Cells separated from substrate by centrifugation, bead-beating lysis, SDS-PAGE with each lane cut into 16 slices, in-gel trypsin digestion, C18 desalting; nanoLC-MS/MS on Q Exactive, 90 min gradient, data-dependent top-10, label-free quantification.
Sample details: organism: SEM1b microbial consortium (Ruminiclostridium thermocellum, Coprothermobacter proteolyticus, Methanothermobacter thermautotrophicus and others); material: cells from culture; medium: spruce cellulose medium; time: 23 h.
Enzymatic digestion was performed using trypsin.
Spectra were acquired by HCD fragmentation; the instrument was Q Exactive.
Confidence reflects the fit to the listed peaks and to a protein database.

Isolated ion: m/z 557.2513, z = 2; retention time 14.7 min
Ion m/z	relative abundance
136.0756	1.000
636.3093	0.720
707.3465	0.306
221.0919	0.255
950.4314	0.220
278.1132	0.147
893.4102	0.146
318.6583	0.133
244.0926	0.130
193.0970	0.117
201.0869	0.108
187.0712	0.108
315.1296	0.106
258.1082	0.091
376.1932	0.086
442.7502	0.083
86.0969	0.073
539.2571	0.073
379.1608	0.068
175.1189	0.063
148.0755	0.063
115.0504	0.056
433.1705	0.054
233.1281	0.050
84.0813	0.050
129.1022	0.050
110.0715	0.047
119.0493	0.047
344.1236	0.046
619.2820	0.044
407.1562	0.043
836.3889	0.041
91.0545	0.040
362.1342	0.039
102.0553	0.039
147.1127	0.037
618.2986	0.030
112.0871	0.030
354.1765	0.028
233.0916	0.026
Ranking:
1. YGGEAPYGGSR	99%
PTMs: none
Calculated mass: 1112.4887 Da
Intensity explained: 86%
Cleavages seen: 8 of 10
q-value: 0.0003
Observed mass: 1112.488 Da
Residues whose order the peaks leave open: G8-S10
Peak labels: 136.08 Y immonium, 636.31 y6, 707.35 y7, 221.09 b2, 950.43 y10, 278.11 b3, 893.41 y9, 318.66 y6++, 244.09 int GGE, 193.10 a2, 201.09 int EA, 187.07 int GE, 315.13 int GGEA, 258.11 int GEA, 376.19 y4, 539.26 y5, 379.16 a4, 175.12 y1, 115.05 int GG, 619.28 y6-NH3, 407.16 b4, 836.39 y8, 102.06 E immonium, 618.30 y6-H2O, 112.09 R-NH3 immonium, 354.18 y7++